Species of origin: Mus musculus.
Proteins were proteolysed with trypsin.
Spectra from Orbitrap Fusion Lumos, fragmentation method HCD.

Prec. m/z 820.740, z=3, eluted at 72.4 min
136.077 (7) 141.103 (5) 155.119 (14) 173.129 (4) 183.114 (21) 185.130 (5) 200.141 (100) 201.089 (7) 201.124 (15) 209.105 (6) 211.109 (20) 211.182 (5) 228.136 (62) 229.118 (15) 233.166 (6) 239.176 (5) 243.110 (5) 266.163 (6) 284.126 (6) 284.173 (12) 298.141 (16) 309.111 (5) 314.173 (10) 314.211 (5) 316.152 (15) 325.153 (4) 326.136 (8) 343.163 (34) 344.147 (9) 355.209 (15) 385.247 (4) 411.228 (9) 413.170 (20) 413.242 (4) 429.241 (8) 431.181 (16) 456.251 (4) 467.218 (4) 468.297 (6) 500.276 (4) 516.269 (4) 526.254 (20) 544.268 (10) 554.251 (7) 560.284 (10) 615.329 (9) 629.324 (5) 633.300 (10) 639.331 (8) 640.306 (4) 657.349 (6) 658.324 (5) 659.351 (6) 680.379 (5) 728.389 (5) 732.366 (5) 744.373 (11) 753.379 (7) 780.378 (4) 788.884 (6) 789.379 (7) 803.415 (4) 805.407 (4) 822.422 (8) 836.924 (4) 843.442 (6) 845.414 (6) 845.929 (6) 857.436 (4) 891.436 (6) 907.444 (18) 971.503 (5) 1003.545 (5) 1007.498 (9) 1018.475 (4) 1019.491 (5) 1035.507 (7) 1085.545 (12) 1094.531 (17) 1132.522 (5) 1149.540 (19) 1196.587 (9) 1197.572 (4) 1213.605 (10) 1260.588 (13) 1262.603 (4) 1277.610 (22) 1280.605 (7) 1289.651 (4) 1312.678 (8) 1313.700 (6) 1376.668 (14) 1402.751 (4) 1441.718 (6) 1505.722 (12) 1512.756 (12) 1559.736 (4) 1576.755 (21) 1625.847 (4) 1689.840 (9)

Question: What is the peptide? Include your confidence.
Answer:
  NLDLDSIIAEVQNQYEM(ox)IAHK (prob. 99%)

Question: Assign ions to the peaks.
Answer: y2 (284.173) | y3 (355.209) | y4 (468.297) | y5 (615.329) | y6 (744.373) | y7 (907.444) | y8 (1035.507) | y9 (1149.540) | y10 (1277.610) | y11 (1376.668) | y12 (1505.722) | y13 (1576.755) | y13(2+) (788.884) | y14 (1689.840) | y14(2+) (845.414) | b2 (228.136) | b3 (343.163) | b4 (456.251) | y2-H2O (266.163) | y6-CH4SO (680.379) | y7-CH4SO (843.442) | y8-CH4SO (971.503) | y8-NH3 (1018.475) | y9-CH4SO (1085.545) | y9-NH3 (1132.522) | y10-CH4SO (1213.605) | y10-NH3 (1260.588) | y11-CH4SO (1312.678) | y12-CH4SO (1441.718) | y13-CH4SO (1512.756) | y13-NH3 (1559.736) | y13-NH3(2+) (780.378) | y14-CH4SO (1625.847) | y14-NH3(2+) (836.924) | b2-NH3 (211.109) | b3-H2O (325.153) | b3-NH3 (326.136) | b5-NH3 (554.251) | b6-H2O (640.306) | b7-H2O (753.379) | a2 (200.141) | SI-CO internal (173.129) | SI-H2O internal (183.114) | IA internal (185.130) | AE internal (201.089) | SI internal (201.124) | AH internal (209.105) | LD internal (229.118) | QN internal (243.110) | LDS-H2O internal (298.141) | IAE internal (314.173) | SII internal (314.211) | LDS internal (316.152) | DLD internal (344.147) | SIIA internal (385.247) | IAEV internal (413.242) | DLDS internal (431.181) | imm. Y (136.077) | y13(2+) 13C (789.379)

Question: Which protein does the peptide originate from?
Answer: Keratin, type II cytoskeletal 2 epidermal (Krt2, Q3TTY5), residues 363 to 383.

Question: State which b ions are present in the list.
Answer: b2, b3 and b4.

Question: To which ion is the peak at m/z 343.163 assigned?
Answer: m/z: 343.163 | Ion: b3 | Description: the first 3 residues (NLD), charge 1+